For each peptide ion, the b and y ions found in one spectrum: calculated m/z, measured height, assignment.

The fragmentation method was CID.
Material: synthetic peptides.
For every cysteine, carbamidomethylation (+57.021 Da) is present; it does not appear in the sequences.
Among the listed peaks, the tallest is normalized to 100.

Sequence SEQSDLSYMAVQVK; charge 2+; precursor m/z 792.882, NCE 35
(246.181, 6) "y2+"
(345.140, 6) "b3+"
(374.240, 37) "y3+"
(432.173, 5) "b4+"
(463.244, 1) "y8++"
(473.308, 44) "y4+"
(544.345, 42) "y5+"
(547.199, 13) "b5+"
(577.300, 1) "y10++"
(660.284, 36) "b6+"
(675.386, 66) "y6+"
(684.845, 55) "y12++"
(747.316, 30) "b7+"
(749.366, 3) "y13++"
(838.449, 61) "y7+"
(910.379, 18) "b8+"
(925.481, 100) "y8+"
(1038.565, 34) "y9+"
(1041.419, 26) "b9+"
(1112.456, 31) "b10+"
(1153.592, 18) "y10+"
(1211.525, 46) "b11+"
(1240.624, 28) "y11+"
(1339.583, 16) "b12+"
(1368.683, 5) "y12+"
(1438.652, 21) "b13+"

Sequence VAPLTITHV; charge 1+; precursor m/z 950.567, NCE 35
(268.166, 1) "b3+"
(356.193, 16) "y3+"
(381.250, 2) "b4+"
(469.277, 4) "y4+"
(482.297, 2) "b5+"
(570.325, 13) "y5+"
(595.381, 7) "b6+"
(683.409, 1) "y6+"
(696.429, 8) "b7+"
(780.461, 100) "y7+"
(833.488, 64) "b8+"
(851.499, 14) "y8+"

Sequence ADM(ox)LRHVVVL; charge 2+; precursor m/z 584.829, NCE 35
(187.071, 1) "b2+"
(231.170, 4) "y2+"
(302.150, 1) "b5++"
(330.239, 1) "y3+"
(334.107, 1) "b3+"
(370.679, 1) "b6++"
(418.279, 1) "y7++"
(420.213, 22) "b7++"
(429.307, 1) "y4+"
(447.191, 1) "b4+"
(469.747, 95) "b8++"
(491.797, 6) "y8++"
(519.282, 100) "b9++"
(549.310, 2) "y9++"
(566.366, 5) "y5+"
(603.292, 1) "b5+"
(722.467, 1) "y6+"
(740.351, 4) "b6+"
(835.551, 1) "y7+"
(839.419, 10) "b7+"
(938.488, 12) "b8+"
(1037.556, 1) "b9+"

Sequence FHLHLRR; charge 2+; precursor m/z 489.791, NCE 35
(175.119, 71) "y1+"
(268.142, 24) "b4++"
(285.135, 92) "b2+"
(291.185, 5) "y4++"
(331.220, 10) "y2+"
(347.727, 25) "y5++"
(398.219, 65) "b3+"
(416.257, 42) "y6++"
(444.304, 65) "y3+"
(535.278, 12) "b4+"
(581.363, 39) "y4+"
(648.362, 17) "b5+"
(694.447, 24) "y5+"
(804.463, 100) "b6+"
(831.506, 10) "y6+"

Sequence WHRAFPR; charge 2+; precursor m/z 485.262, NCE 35
(175.119, 45) "y1+"
(245.642, 2) "y4++"
(272.172, 31) "y2+"
(276.146, 3) "b4++"
(324.146, 100) "b2+"
(349.680, 11) "b5++"
(392.222, 46) "y6++"
(398.206, 24) "b6++"
(419.240, 28) "y3+"
(480.247, 4) "b3+"
(490.277, 53) "y4+"
(551.284, 15) "b4+"
(646.378, 20) "y5+"
(698.352, 71) "b5+"
(783.437, 3) "y6+"
(795.405, 57) "b6+"

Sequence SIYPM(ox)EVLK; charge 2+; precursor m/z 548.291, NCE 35
(201.123, 12) "b2+"
(260.197, 1) "y2+"
(359.265, 1) "y3+"
(364.187, 12) "b3+"
(366.702, 2) "y6++"
(448.233, 100) "y7++"
(461.239, 1) "b4+"
(488.308, 1) "y4+"
(504.775, 1) "y8++"
(608.275, 1) "b5+"
(635.343, 1) "y5+"
(732.396, 45) "y6+"
(737.317, 1) "b6+"
(836.386, 1) "b7+"
(895.459, 48) "y7+"
(949.470, 2) "b8+"

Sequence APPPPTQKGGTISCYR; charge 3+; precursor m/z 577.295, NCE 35
(169.097, 1) "b2+"
(175.119, 1) "y1+"
(266.150, 1) "b3+"
(293.126, 1) "y4++"
(338.182, 1) "y2+"
(349.668, 1) "y5++"
(363.203, 1) "b4+"
(409.232, 1) "b8++"
(457.213, 1) "y8++"
(460.255, 1) "b5+"
(466.253, 1) "b10++"
(498.213, 1) "y3+"
(516.777, 1) "b11++"
(521.261, 73) "y9++"
(561.303, 1) "b6+"
(585.245, 1) "y4+"
(585.290, 1) "y10++"
(616.835, 1) "b13++"
(684.340, 2) "y12++"
(689.362, 1) "b7+"
(696.851, 1) "b14++"
(698.329, 1) "y5+"
(732.867, 16) "y13++"
(778.382, 1) "b15++"
(781.393, 100) "y14++"
(799.377, 1) "y6+"
(817.457, 1) "b8+"
(829.920, 1) "y15++"
(856.398, 1) "y7+"
(874.478, 1) "b9+"
(913.420, 1) "y8+"
(931.500, 1) "b10+"
(1032.547, 1) "b11+"
(1169.573, 1) "y10+"
(1367.674, 1) "y12+"

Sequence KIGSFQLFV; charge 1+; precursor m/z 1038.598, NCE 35
(299.208, 1) "b3+"
(378.239, 1) "y3+"
(386.240, 1) "b4+"
(506.297, 2) "y4+"
(533.308, 22) "b5+"
(653.366, 1) "y5+"
(661.367, 18) "b6+"
(740.398, 1) "y6+"
(774.451, 66) "b7+"
(797.419, 2) "y7+"
(910.503, 10) "y8+"
(921.519, 100) "b8+"

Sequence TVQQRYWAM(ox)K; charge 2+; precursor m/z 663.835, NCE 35
(201.123, 3) "b2+"
(294.148, 28) "y2+"
(307.174, 1) "b5++"
(329.182, 6) "b3+"
(365.185, 34) "y3+"
(457.241, 3) "b4+"
(499.747, 5) "y7++"
(517.264, 12) "b8++"
(551.265, 25) "y4+"
(563.777, 100) "y8++"
(590.782, 28) "b9++"
(613.311, 40) "y9++"
(613.342, 40) "b5+"
(714.328, 17) "y5+"
(776.405, 34) "b6+"
(870.429, 13) "y6+"
(962.484, 87) "b7+"
(998.488, 27) "y7+"
(1033.521, 99) "b8+"
(1126.546, 30) "y8+"
(1180.557, 39) "b9+"
(1225.615, 1) "y9+"

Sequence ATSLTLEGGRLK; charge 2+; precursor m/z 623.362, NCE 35
(260.124, 8) "b3+"
(260.197, 8) "y2+"
(330.195, 2) "y6++"
(373.208, 7) "b4+"
(386.737, 2) "y7++"
(416.298, 5) "y3+"
(437.261, 12) "y8++"
(473.319, 15) "y4+"
(474.256, 12) "b5+"
(493.767, 28) "b10++"
(493.803, 28) "y9++"
(530.341, 100) "y5+"
(537.319, 77) "y10++"
(550.309, 7) "b11++"
(587.340, 28) "b6+"
(587.843, 28) "y11++"
(659.383, 85) "y6+"
(716.383, 6) "b7+"
(772.468, 69) "y7+"
(773.404, 25) "b8+"
(830.425, 1) "b9+"
(873.515, 95) "y8+"
(986.527, 29) "b10+"
(986.599, 29) "y9+"
(1073.631, 10) "y10+"
(1099.611, 22) "b11+"

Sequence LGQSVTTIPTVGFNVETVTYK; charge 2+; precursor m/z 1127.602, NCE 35
(386.203, 1) "b4+"
(411.224, 1) "y3+"
(485.272, 1) "b5+"
(510.292, 1) "y4+"
(579.295, 2) "y10++"
(586.320, 1) "b6+"
(611.340, 1) "y5+"
(679.354, 1) "y12++"
(687.367, 1) "b7+"
(740.383, 1) "y6+"
(784.422, 1) "y14++"
(800.451, 6) "b8+"
(839.451, 1) "y7+"
(885.470, 1) "y16++"
(897.504, 1) "b9+"
(935.004, 1) "y17++"
(953.494, 1) "y8+"
(978.520, 1) "y18++"
(998.552, 1) "b10+"
(1042.549, 1) "y19++"
(1071.060, 1) "y20++"
(1097.620, 1) "b11+"
(1100.562, 2) "y9+"
(1154.642, 1) "b12+"
(1157.584, 15) "y10+"
(1256.652, 1) "y11+"
(1301.710, 1) "b13+"
(1357.700, 1) "y12+"
(1415.753, 1) "b14+"
(1454.753, 100) "y13+"
(1514.821, 1) "b15+"
(1567.837, 6) "y14+"
(1643.864, 1) "b16+"
(1668.884, 3) "y15+"
(1744.912, 1) "b17+"
(1769.932, 5) "y16+"
(1843.980, 1) "b18+"
(1869.000, 1) "y17+"
(1945.028, 1) "b19+"
(1956.032, 1) "y18+"

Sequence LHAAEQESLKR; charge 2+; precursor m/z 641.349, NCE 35
(251.150, 25) "b2+"
(303.214, 1) "y2+"
(322.187, 13) "b3+"
(393.224, 4) "b4+"
(416.298, 2) "y3+"
(433.704, 1) "b8++"
(490.246, 1) "b9++"
(503.330, 10) "y4+"
(516.278, 16) "y9++"
(522.267, 8) "b5+"
(584.807, 50) "y10++"
(632.373, 100) "y5+"
(650.326, 2) "b6+"
(760.431, 15) "y6+"
(779.368, 6) "b7+"
(866.400, 2) "b8+"
(889.474, 18) "y7+"
(960.511, 21) "y8+"
(979.484, 4) "b9+"
(1031.548, 72) "y9+"
(1107.579, 7) "b10+"

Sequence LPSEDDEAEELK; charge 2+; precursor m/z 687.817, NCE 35
(211.144, 2) "b2+"
(260.197, 9) "y2+"
(298.176, 1) "b3+"
(359.685, 1) "y6++"
(389.239, 4) "y3+"
(417.198, 1) "y7++"
(427.219, 4) "b4+"
(474.711, 1) "y8++"
(518.282, 4) "y4+"
(539.233, 1) "y9++"
(542.246, 8) "b5+"
(582.749, 3) "y10++"
(589.319, 9) "y5+"
(631.275, 100) "y11++"
(657.273, 11) "b6+"
(718.362, 11) "y6+"
(786.315, 3) "b7+"
(833.389, 13) "y7+"
(857.352, 2) "b8+"
(948.416, 22) "y8+"
(986.395, 4) "b9+"
(1077.458, 9) "y9+"
(1115.438, 13) "b10+"
(1164.490, 36) "y10+"
(1228.522, 4) "b11+"
(1261.543, 4) "y11+"

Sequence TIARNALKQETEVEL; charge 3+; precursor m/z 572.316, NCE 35
(215.139, 1) "b2+"
(261.145, 6) "y2+"
(286.176, 1) "b3+"
(314.182, 1) "b6++"
(360.213, 3) "y3+"
(370.724, 1) "b7++"
(434.772, 1) "b8++"
(442.277, 1) "b4+"
(488.253, 1) "y8++"
(489.255, 1) "y4+"
(498.801, 1) "b9++"
(556.320, 1) "b5+"
(563.322, 4) "b10++"
(580.314, 1) "y10++"
(590.303, 1) "y5+"
(613.846, 4) "b11++"
(627.357, 1) "b6+"
(637.335, 1) "y11++"
(678.367, 18) "b12++"
(715.386, 2) "y12++"
(719.346, 4) "y6+"
(727.902, 88) "b13++"
(740.441, 3) "b7+"
(750.904, 8) "y13++"
(792.423, 100) "b14++"
(807.446, 1) "y14++"
(847.404, 1) "y7+"
(868.536, 1) "b8+"
(975.499, 1) "y8+"
(996.595, 1) "b9+"
(1088.583, 1) "y9+"